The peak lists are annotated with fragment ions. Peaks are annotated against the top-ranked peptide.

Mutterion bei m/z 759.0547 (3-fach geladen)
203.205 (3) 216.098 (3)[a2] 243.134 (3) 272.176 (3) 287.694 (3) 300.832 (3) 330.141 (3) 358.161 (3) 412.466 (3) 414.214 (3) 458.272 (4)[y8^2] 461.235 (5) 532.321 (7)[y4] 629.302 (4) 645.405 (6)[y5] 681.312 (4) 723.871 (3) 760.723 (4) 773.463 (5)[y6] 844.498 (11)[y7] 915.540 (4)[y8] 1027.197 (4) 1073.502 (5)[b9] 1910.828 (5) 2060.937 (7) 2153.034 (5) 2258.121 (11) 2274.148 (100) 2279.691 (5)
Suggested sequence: NEDLRSWTAADTAAQITQRK
Certainty: 90%
PTMs: none; Precursor mass error: +3.1 ppm; Matched intensity: 20%; Cleavages seen: 6 of 19; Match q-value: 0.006; Observed mass: 2274.142 Da; Stretches of unproven order: N1-A9, A10-T12, T17-K20

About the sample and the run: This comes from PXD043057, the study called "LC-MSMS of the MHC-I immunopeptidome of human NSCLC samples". This sample is of Homo sapiens origin. Sample details: material: lung tumor tissue; clinical group: non-small cell lung carcinoma; extract: MHC class I immunoprecipitation (W6/32), eluted peptides. These peptides were analyzed without prior protease digestion. Instrument of acquisition: orbitrap.